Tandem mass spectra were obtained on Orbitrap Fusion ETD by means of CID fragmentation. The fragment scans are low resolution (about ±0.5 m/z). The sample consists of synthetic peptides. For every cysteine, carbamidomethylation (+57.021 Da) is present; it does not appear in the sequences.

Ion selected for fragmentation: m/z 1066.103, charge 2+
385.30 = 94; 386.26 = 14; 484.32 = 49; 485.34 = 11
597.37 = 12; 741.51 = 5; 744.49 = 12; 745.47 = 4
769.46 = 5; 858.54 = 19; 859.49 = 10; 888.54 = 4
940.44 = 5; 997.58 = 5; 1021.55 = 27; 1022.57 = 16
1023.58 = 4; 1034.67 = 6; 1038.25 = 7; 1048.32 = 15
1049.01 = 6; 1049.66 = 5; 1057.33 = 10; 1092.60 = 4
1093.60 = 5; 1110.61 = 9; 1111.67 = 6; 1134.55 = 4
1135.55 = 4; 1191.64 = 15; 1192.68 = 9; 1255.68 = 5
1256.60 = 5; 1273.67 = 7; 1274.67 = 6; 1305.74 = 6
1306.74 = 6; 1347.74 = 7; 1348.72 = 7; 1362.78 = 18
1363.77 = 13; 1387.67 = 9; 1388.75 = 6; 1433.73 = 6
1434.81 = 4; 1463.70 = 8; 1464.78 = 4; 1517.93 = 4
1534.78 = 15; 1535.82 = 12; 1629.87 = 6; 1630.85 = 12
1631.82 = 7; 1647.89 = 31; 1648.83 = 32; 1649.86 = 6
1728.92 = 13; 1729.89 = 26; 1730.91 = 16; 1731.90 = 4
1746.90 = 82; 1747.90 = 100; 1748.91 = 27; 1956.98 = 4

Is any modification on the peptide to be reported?
None to report.

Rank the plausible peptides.
IIVAAETAGNGLYNFIVPLR
Reliability: very strong, 99%
Other contenders: n/a

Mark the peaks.
385.30 → y3
386.26 → y3+i
484.32 → y4
485.34 → y4+i
597.37 → b6 or y5
741.51 → a8
744.49 → y6
745.47 → y6+i
769.46 → b8
858.54 → y7
859.49 → y7+i
940.44 → b10
997.58 → b11
1021.55 → y8
1022.57 → y8+i
1057.33 → p-H2O^2
1092.60 → b12-H2O
1093.60 → b12-NH3
1110.61 → b12
1111.67 → b12+i
1134.55 → y9
1191.64 → y10
1192.68 → y10+i
1255.68 → b13-H2O
1256.60 → b13-NH3
1273.67 → b13
1274.67 → b13+i
1305.74 → y11
1306.74 → y11+i
1362.78 → y12
1363.77 → y12+i
1387.67 → b14
1388.75 → b14+i
1433.73 → y13
1434.81 → y13+i
1534.78 → b15 or y14
1629.87 → b16-H2O
1630.85 → b16-NH3
1631.82 → b16-NH3+i
1647.89 → b16
1648.83 → b16+i
1728.92 → b17-H2O
1729.89 → b17-NH3
1730.91 → b17-NH3+i
1746.90 → b17
1747.90 → b17+i
1956.98 → b19

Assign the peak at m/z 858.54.
m/z 858.54 represents y7, namely the last 7 residues (NFIVPLR), charge 1+.

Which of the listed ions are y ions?
y3, y4, y6, y7, y8, y9, y10, y11, y12 and y13.

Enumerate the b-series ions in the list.
b8, b10, b11, b12, b13, b14, b16, b17 and b19.